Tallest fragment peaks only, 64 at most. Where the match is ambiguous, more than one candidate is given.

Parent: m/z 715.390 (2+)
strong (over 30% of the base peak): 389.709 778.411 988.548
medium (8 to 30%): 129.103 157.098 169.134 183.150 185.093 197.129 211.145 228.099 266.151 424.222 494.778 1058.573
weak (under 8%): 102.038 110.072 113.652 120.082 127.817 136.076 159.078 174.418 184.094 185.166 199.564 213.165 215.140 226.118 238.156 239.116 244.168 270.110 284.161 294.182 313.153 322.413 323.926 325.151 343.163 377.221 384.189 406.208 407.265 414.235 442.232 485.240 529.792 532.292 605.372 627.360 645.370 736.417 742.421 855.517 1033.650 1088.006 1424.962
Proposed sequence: ASSPVPLPPVTHLD [strong]
Chemical formula: C65H104N16O20; Share of listed intensity explained: 72%; Neutral mass: 1428.765 Da; Termini: one end was not made by the enzyme
Matched peaks: 110.072 imm. H, 157.098 int. SP-CO, 159.078 b2, 169.134 int. PV-CO, 183.150 int. PL-CO, 185.093 int. SP, 197.129 int. PV, 211.145 int. PL, 228.099 b3-H2O, 239.116 int. TH, 266.151 int. SPV-H2O, 284.161 int. SPV, 294.182 int. PVP, 325.151 b4-H2O, 343.163 b4, 384.189 y3, 389.709 y7++, 407.265 int. PVPL, 414.235 a5, 424.222 b5-H2O, 442.232 b5, 485.240 y4, 494.778 y9++, 532.292 int. PPVTH, 645.370 int. PPVTHL, 778.411 y7, 988.548 y9

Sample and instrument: Recorded for this sample: organism: Schmidingerella; strain: SPMC 176; material: shells; medium: artificial seawater with f/2 medium, fed Heterocapsa triquetra and Isochrysis galbana; extract: proteinase K then trypsin digest. Proteolysis was carried out with trypsin. Run on Q Exactive, fragmented with HCD.